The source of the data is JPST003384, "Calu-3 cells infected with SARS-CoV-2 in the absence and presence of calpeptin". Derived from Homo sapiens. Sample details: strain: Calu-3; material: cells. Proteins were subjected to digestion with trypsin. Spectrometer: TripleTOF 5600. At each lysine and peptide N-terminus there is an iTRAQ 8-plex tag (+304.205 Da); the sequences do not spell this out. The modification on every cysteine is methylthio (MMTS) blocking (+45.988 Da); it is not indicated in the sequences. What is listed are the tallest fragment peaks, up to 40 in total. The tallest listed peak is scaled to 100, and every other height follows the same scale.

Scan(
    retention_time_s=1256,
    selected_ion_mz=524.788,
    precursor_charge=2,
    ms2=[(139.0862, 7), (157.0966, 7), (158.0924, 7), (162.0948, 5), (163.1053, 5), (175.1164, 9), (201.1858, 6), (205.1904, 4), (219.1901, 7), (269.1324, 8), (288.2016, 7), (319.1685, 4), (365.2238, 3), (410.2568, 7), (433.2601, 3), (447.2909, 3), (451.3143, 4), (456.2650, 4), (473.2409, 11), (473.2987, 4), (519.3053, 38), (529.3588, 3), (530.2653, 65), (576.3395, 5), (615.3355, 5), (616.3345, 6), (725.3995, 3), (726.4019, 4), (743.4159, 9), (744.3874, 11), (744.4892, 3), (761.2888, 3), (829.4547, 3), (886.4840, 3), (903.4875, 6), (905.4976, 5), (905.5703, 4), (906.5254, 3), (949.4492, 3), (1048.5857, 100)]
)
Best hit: VDPNGSR (55%)
Assigned peaks: y(1) = 175.1164; y(3) = 319.1685; y(5) = 530.2653; b(2) = 519.3053; y(1)-NH3 = 158.0924